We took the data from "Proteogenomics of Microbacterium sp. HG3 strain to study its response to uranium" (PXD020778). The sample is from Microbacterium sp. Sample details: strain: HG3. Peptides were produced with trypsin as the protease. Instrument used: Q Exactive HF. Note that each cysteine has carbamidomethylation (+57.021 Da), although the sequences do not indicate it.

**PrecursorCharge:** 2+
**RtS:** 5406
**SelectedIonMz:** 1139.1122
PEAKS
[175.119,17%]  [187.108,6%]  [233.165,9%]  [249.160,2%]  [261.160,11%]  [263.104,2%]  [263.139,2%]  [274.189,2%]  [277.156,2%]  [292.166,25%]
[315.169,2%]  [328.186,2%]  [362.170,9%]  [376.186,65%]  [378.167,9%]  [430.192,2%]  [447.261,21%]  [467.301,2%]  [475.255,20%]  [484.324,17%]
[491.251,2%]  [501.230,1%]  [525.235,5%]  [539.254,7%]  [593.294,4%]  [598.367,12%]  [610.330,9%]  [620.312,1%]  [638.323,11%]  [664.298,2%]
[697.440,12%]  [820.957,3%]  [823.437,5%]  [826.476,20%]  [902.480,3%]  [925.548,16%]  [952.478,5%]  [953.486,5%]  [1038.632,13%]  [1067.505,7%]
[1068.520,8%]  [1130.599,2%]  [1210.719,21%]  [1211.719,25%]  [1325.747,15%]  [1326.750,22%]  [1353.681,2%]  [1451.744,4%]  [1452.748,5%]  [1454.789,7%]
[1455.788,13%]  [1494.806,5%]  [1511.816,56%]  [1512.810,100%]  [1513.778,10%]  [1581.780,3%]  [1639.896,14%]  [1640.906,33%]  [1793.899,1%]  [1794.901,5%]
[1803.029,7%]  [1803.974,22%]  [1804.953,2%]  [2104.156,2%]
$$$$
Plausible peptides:
- LFDVYKGEDATLVEVNPLVR - very strong
Modifications: none; Molecular formula: C104H165N25O32; Calculated monoisotopic mass: 2276.2052 Da; Precursor mass error: +2.0 ppm; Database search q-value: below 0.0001
Fragment matches: y1+ (175.119); y2+ (274.189); y4+ (484.324); y5+ (598.367); y6+ (697.440); y7+ (826.476); y8+ (925.548); y9+ (1038.632); y11+ (1210.719); y12+ (1325.747); y13+ (1454.789); y14+ (1511.816); y15+ (1639.896); b2+ (261.160); b3+ (376.186); b4+ (475.255); b5+ (638.323); b7+ (823.437); b8+ (952.478); b9+ (1067.505); b13+ (1451.744); b16+ (1793.899); y4-NH3+ (467.301); b5-H2O+ (620.312); a2+ (233.165); a4+ (447.261); prec-NH3++ (1130.599); internal FD (263.104); internal VY (263.139); internal YK (292.166); internal KGE (315.169); internal VEV (328.186); internal FDV (362.170); internal DVY (378.167); internal KGED (430.192); internal FDVY (525.235); b8+ isotope (953.486); y11+ isotope (1211.719); y12+ isotope (1326.750); b13+ isotope (1452.748); y14+ isotope (1512.810)